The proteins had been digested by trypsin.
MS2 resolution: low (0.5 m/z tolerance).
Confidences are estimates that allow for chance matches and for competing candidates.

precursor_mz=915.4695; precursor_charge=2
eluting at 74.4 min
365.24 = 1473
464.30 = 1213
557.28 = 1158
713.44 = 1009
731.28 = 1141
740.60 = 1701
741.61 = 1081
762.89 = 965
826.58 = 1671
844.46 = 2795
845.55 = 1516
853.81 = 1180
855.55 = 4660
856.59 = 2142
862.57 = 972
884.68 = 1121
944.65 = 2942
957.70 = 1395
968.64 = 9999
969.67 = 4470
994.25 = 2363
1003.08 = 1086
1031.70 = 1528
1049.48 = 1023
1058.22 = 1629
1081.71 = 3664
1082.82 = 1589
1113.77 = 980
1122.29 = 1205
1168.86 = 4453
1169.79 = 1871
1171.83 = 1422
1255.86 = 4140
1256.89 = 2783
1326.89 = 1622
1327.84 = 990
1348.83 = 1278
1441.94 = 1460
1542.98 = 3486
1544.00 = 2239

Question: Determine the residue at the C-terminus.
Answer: K, that is, lysine.

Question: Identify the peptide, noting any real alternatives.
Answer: TWTDASSIIDYLVFAK
Certainty: confident, 99%

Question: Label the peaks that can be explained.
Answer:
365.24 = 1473 y3
464.30 = 1213 y4
557.28 = 1158 b5-H2O
713.44 = 1009 n/a
731.28 = 1141 n/a
740.60 = 1701 y6
741.61 = 1081 n/a
762.89 = 965 n/a
826.58 = 1671 n/a
844.46 = 2795 b8-H2O
845.55 = 1516 b8-H2O M+1
853.81 = 1180 n/a
855.55 = 4660 y7
856.59 = 2142 y7 M+1
862.57 = 972 b8
884.68 = 1121 n/a
944.65 = 2942 n/a
957.70 = 1395 b9-H2O
968.64 = 9999 y8
969.67 = 4470 y8 M+1
994.25 = 2363 n/a
1003.08 = 1086 n/a
1031.70 = 1528 n/a
1049.48 = 1023 n/a
1058.22 = 1629 n/a
1081.71 = 3664 y9
1082.82 = 1589 y9 M+1
1113.77 = 980 n/a
1122.29 = 1205 n/a
1168.86 = 4453 y10
1169.79 = 1871 y10 M+1
1171.83 = 1422 n/a
1255.86 = 4140 y11
1256.89 = 2783 y11 M+1
1326.89 = 1622 y12
1327.84 = 990 y12 M+1
1348.83 = 1278 b12-H2O
1441.94 = 1460 y13
1542.98 = 3486 y14
1544.00 = 2239 y14 M+1

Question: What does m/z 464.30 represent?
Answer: The ion observed at m/z 464.30 is y4. It represents the last 4 residues (VFAK), charge 1+.

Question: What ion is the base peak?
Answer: Peak at m/z 968.64, assigned y8: the last 8 residues (IDYLVFAK), charge 1+.